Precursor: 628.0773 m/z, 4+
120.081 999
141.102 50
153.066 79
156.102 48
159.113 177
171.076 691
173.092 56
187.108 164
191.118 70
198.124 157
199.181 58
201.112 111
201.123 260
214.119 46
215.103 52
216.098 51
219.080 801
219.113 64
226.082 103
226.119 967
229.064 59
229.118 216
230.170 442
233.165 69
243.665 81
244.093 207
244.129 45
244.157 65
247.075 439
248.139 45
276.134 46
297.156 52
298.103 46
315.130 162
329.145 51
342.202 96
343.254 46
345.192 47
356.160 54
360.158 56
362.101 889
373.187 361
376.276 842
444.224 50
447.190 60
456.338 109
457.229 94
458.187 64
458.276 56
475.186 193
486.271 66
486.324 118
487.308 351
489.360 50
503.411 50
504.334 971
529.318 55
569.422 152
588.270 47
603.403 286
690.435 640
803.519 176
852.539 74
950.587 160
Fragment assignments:
376.276  y1
504.334  y2
603.403  y3
690.435  y4
803.519  y5
950.587  y6
247.075  b2
362.101  b3
475.186  b4
588.270  b5
486.324  y2-18
487.308  y2-17
244.157  y2-17(2+)
229.064  b2-18
219.080  a2
447.190  a4
159.113  int(SV-28)
187.108  int(SV)
191.118  int(AF-28)
198.124  int(PQ-28)
201.123  int(LS)
214.119  int(VN)
215.103  int(DV)
216.098  int(NE-28)
219.113  int(AF)
226.082  int(NE-18)
226.119  int(PQ)
229.118  int(DL)
244.093  int(NE)
248.139  int(QF-28)
276.134  int(QF)
297.156  int(APQ)
315.130  int(NEA)
329.145  int(DVN)
342.202  int(DLI)
360.158  int(MDL)
373.187  int(PQF)
444.224  int(FAPQ)
457.229  int(DLID)
458.187  int(DVNE)
486.271  int(PQFL)
120.081  F immonium
230.170  intact tag
Ranked matches:
1) DMDLIDVNEAFAPQFLSVQK[+229.1629] - 0.99
Mass error: +1.1 ppm
Intensity explained: 85%
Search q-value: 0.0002
Protein: 3-ketoacyl-CoA thiolase, mitochondrial (Acaa2, Q8BWT1)
Location: 313-332
Neutral mass: 2508.280 Da
Residues the ladder does not order: D1-M2, D6-Q14

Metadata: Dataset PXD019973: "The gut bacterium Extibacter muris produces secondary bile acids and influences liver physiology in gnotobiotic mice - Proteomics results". The analysed material came from Mus musculus. Recorded for this sample: material: liver. Digestion of the proteins employed trypsin. Recorded on Q Exactive HF.